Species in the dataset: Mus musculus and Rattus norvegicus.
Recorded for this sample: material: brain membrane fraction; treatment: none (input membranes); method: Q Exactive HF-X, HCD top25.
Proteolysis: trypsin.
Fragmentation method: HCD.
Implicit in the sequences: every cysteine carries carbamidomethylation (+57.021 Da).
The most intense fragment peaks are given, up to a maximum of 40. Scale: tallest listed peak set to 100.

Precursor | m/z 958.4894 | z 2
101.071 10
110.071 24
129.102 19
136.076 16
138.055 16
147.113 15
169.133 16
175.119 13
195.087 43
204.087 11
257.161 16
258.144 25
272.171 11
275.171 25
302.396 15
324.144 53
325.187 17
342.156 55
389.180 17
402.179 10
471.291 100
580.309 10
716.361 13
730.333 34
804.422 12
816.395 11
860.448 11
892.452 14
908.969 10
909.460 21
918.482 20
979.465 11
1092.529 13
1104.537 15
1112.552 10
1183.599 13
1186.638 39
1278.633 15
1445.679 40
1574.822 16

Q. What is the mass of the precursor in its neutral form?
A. 1914.964 Da [(m/z − 1.00728) × 2].

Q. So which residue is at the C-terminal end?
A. K = lysine.

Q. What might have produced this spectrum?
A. HGFPYQPTALAFDPVQK [very strong, 99%]

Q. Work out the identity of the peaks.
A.
147.113: y1 +K
275.171: y2 +Q
471.291: y4 +PV
804.422: y7 +AFD
1186.638: y11
1574.822: y14 +PYQ
195.087: b2 +HG
342.156: b3 +F
730.333: b6 +PYQ
1112.552: b10
1183.599: b11 +A
1445.679: b13 +FD
129.102: y1-H2O
257.161: y2-H2O
258.144: y2-NH3
716.361: y6-NH3
324.144: b3-H2O
325.187: internal-PVQ
389.180: internal-PYQ
101.071: immonium Q
110.071: immonium H
136.076: immonium Y

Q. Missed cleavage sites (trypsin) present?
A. None.